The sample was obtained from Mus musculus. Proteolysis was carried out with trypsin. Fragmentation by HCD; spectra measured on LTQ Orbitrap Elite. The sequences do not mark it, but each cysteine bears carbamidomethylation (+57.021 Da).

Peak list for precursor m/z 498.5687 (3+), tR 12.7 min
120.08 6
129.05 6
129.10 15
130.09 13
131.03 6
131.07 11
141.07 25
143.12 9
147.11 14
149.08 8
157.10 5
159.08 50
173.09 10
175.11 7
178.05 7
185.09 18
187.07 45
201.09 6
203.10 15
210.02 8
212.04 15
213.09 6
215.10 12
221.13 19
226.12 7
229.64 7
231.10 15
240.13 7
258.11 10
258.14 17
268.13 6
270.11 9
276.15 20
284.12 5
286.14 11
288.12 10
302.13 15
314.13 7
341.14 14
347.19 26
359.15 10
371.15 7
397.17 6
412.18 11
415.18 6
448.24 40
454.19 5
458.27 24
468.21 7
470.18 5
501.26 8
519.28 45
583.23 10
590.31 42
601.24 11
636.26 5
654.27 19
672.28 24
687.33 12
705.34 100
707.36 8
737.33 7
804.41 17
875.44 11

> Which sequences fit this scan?
GETTTEAVDAATAEK
Conf.: 99%

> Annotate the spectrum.
129.10 is y1-H2O, 130.09 is y1-NH3, 147.11 is y1, 159.08 is a2, 173.09 is internal AT, 175.11 is internal TT-CO, 185.09 is internal TT-H2O, 187.07 is b2, 201.09 is internal EA, 203.10 is internal TT, 213.09 is internal ET-H2O, 215.10 is internal VD, 231.10 is internal ET, 258.11 is internal DAA, 258.14 is y2-H2O, 270.11 is b3-H2O, 276.15 is y2, 284.12 is internal TEA-H2O, 286.14 is internal AVD, 288.12 is b3, 302.13 is internal TEA, 347.19 is y3, 359.15 is internal DAAT, 371.15 is b4-H2O, 415.18 is internal EAVD, 448.24 is y4, 501.26 is y5-H2O, 519.28 is y5, 590.31 is y6, 601.24 is b6-H2O, 672.28 is b7-H2O, 687.33 is y7-H2O, 705.34 is y7, 804.41 is y8, 875.44 is y9

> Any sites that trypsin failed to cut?
It has none.